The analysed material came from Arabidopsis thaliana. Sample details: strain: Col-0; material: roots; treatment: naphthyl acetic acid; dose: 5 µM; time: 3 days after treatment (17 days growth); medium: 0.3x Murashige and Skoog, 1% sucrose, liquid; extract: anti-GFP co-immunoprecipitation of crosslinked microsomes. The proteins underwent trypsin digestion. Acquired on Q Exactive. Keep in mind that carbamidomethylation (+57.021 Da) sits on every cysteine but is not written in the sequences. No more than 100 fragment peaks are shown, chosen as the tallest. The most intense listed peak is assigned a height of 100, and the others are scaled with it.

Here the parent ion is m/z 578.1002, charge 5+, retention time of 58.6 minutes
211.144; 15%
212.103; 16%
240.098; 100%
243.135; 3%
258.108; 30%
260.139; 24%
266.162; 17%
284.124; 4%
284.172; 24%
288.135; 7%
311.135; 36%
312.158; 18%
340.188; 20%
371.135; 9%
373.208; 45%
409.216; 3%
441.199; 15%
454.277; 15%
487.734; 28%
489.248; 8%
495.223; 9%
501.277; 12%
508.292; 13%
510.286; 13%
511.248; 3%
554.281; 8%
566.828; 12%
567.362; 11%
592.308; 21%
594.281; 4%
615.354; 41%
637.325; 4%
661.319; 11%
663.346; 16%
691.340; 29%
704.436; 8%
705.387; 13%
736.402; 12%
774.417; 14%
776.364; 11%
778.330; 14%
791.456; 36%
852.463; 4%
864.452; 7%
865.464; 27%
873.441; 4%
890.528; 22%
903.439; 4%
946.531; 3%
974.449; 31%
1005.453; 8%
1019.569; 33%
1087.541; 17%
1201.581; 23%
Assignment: EQAPVDEIHPGELNQPIEVSHLAVHK (90%)
Monoisotopic mass: 2885.4672 Da; Mass error: -0.9 ppm; Intensity explained: 61%; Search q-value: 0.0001; Observed mass: 2885.465 Da; Stretches of unproven order: E1-Q2, A3-L13, N14-Q15, S20-H21, A23-V24, H25-K26
Peak assignments:
mz,ion
211.144,int. PI
240.098,b2-H2O+
243.135,int. EI
258.108,b2+
266.162,y2-H2O+
284.124,int. PGE
284.172,y2+
311.135,b3-H2O+
312.158,int. PVD
340.188,int. PIE
441.199,int. PVDE
454.277,y4+
495.223,int. DEIH
501.277,y9-H2O++
510.286,y9++
554.281,int. PVDEI
566.828,y10++
567.362,y5+
615.354,y11++
663.346,int. PIEVSH
691.340,int. PVDEIH
736.402,y13++
774.417,y7-NH3+
791.456,y7+
890.528,y8+
1019.569,y9+